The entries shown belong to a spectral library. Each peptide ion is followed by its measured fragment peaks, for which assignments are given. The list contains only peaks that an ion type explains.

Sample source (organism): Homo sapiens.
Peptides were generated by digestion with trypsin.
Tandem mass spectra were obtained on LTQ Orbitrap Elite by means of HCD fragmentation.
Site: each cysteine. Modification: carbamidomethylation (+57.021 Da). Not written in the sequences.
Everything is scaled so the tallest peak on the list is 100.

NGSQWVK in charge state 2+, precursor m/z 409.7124
101.0709:55.3 imm Q
129.1026:66.1 y1-18
130.0864:48.8 y1-17
147.1133:100.0 y1
159.0920:49.0 imm W
172.0717:27.9 b2
246.1813:58.2 y2
432.2617:34.6 y3
Certainty: very likely

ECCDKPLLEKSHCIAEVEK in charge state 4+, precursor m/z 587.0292
102.0547:44.5 a1
110.0710:11.5 imm H
129.1020:100.0 y1-18
130.0860:26.9 y1-17
133.0428:39.6 imm C(cam)
147.1125:34.9 y1
173.0918:7.5 int(AE-28)
183.1490:14.1 int(PL-28)
201.0871:6.0 int(AE)
201.1229:3.5 int(EV-28)
211.1073:2.3 int(EV-18)
211.1439:12.3 int(PL)
215.1383:2.4 int(LE-28)
225.0973:4.4 int(SH)
229.1179:5.3 int(EV)
243.1333:2.5 int(LE)
244.1283:8.2 int(DK)
246.1266:9.0 int(CI-28)
248.0698:3.4 int(CD-28)
258.1445:28.5 y2-18
262.0851:5.9 a2
272.0696:18.4 b2-18
274.1219:3.2 int(CI)
276.0644:12.4 int(CD)
276.1548:27.5 y2
290.0804:7.3 b2
298.0959:3.1 int(HC)
300.1548:3.1 int(AEV)
314.1703:3.4 int(IAE)
321.0678:3.8 int(CC)
324.2282:5.0 int(PLL)
345.1581:2.8 int(CIA)
375.2233:14.0 y3
404.1595:9.9 int(CDK)
432.0988:4.7 b3-18
436.0943:4.6 int(CCD)
453.2702:4.2 int(PLLE)
474.2003:4.3 int(CIAE)
486.2554:2.6 y4-18
501.2109:3.1 int(CDKP)
504.2664:6.0 y4
547.1282:7.8 b4-18
575.3031:23.0 y5
581.3616:2.2 int(PLLEK)
600.8051:2.4 y10^2+
665.3256:3.6 y11^2+
675.2214:5.3 b5-18
688.3860:11.8 y6
721.8647:2.5 y12^2+
722.3666:3.2 y12^2+ isotope
772.2775:11.3 b6-18
826.9347:2.9 y14^2+
848.4158:11.7 y7
885.3624:9.1 b7-18
985.4752:7.1 y8
1054.4873:2.8 y9-18
1055.4930:3.4 y9-18 isotope
1072.5095:11.3 y9
Certainty: near certain